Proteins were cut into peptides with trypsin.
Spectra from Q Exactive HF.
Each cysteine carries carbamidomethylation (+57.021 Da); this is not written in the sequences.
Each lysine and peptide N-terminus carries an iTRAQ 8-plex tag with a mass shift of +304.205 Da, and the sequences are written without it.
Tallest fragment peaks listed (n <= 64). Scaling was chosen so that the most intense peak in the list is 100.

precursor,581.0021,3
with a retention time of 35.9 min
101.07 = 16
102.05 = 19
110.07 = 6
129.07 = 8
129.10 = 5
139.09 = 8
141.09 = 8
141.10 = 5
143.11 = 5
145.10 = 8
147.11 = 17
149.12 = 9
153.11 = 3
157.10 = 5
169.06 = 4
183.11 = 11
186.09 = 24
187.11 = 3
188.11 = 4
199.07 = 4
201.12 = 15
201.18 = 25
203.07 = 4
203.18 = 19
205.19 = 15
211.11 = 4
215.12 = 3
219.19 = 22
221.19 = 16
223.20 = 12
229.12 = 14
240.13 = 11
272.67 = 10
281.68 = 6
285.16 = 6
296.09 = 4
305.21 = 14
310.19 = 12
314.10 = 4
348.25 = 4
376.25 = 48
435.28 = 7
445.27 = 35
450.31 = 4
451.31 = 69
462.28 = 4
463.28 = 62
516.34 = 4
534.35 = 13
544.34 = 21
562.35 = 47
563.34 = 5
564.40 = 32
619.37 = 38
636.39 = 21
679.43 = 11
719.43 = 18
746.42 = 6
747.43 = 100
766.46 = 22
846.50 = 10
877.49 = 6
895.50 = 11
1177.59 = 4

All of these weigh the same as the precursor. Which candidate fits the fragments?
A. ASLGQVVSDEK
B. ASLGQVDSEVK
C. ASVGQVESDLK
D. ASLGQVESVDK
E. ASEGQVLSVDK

C fits best.

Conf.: 99%
Assigned peaks: {"451.31": "y1+", "564.40": "y2+", "679.43": "y3+", "766.46": "y4+", "895.50": "y5+", "376.25": "b1+", "463.28": "b2+", "562.35": "b3+", "619.37": "b4+", "747.43": "b5+", "846.50": "b6+", "1177.59": "b9+", "877.49": "y5-H2O+", "445.27": "b2-H2O+", "544.34": "b3-H2O+", "348.25": "a1+", "435.28": "a2+", "534.35": "a3+", "719.43": "a5+", "129.10": "internal VG-CO", "157.10": "internal VG", "186.09": "internal GQ", "187.11": "internal SV", "201.12": "internal VE-CO", "203.07": "internal SD", "211.11": "internal VE-H2O", "229.12": "internal VE", "285.16": "internal VGQ", "101.07": "Imm-Q", "102.05": "Imm-E", "305.21": "cleaved tag"}